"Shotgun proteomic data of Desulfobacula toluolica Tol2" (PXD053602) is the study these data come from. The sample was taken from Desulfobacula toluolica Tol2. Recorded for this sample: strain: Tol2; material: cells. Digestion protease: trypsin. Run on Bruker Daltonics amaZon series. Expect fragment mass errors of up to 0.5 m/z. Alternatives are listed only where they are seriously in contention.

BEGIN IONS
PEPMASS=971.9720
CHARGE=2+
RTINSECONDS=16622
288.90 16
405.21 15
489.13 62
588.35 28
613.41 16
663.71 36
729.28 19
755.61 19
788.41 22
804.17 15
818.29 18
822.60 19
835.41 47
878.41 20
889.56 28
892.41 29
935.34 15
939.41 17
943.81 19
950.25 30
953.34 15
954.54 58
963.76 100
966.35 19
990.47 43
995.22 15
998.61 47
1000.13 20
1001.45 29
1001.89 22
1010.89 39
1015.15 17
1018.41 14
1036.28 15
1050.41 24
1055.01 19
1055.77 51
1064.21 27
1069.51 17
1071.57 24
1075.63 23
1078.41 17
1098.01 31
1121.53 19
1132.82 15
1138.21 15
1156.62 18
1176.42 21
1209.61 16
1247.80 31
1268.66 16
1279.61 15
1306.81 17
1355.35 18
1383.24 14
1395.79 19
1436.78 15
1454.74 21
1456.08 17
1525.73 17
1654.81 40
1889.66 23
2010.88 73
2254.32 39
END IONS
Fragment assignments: 489.13: y4; 588.35: y5 +V; 788.41: y7 +SL; 889.56: y8 +T; 990.47: y9 +T; 1121.53: y10 +M; 1268.66: y11 +F; 878.41: y16 2+; 953.34: b9; 1454.74: b14; 1525.73: b15 +A; 1654.81: b16 +E; 935.34: b9-H2O; 405.21: a4; 1436.78: b14-H2O or y13-NH3
Candidates, best first:
1. MGLMGGQFMTTSLVAENR (0.99)
Mods: none
Formula: C81H135N23O26S3
Mass error: +9.5 ppm
Matched intensity: 23%
Bond coverage: 10 of 17
From protein: Pal: predicted phenylalanine ammonia-lyase (pal, K0N7R8)
Protein positions: 404-421
Organism: Desulfobacula toluolica
Neutral mass: 1941.929 Da
Stretches of unproven order: M1-G2, L3-Q7, S12-L13, N17-R18